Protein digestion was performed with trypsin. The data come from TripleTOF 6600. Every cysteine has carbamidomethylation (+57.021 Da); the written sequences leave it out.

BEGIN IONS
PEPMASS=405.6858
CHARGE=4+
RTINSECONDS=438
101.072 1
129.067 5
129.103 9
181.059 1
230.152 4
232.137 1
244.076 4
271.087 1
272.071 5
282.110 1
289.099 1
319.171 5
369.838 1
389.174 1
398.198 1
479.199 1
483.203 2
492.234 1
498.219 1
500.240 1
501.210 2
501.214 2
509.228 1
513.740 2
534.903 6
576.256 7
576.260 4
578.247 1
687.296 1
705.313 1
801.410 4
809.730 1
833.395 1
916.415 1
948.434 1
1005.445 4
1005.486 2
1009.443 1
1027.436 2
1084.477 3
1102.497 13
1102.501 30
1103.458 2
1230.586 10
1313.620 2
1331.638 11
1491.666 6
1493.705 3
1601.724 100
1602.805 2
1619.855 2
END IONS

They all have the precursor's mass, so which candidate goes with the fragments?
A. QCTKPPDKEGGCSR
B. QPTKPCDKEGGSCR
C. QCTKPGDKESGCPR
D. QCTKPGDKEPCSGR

D; QCTKPGDKEPCSGR. A count of matched b and y ions gives 9 for A, 5 for B, 10 for C and 13 for D.

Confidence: 99%
Explained peaks: 232.137 [y2] | 319.171 [y3] | 479.199 [y4] | 576.256 [y5] | 705.313 [y6] | 833.395 [y7] | 948.434 [y8] | 1005.445 [y9] | 1102.497 [y10] | 1230.586 [y11] | 1331.638 [y12] | 1491.666 [y13] | 289.099 [b2] | 687.296 [y6-H2O] | 1084.477 [y10-H2O] | 1313.620 [y12-H2O] | 271.087 [b2-H2O] | 272.071 [b2-NH3] | 500.240 [b4-H2O] | 501.214 [b4-NH3] | 1027.436 [b9-NH3] | 513.740 [b9-H2O(2+)] | 101.072 [a1] | 398.198 [int(KPGD)]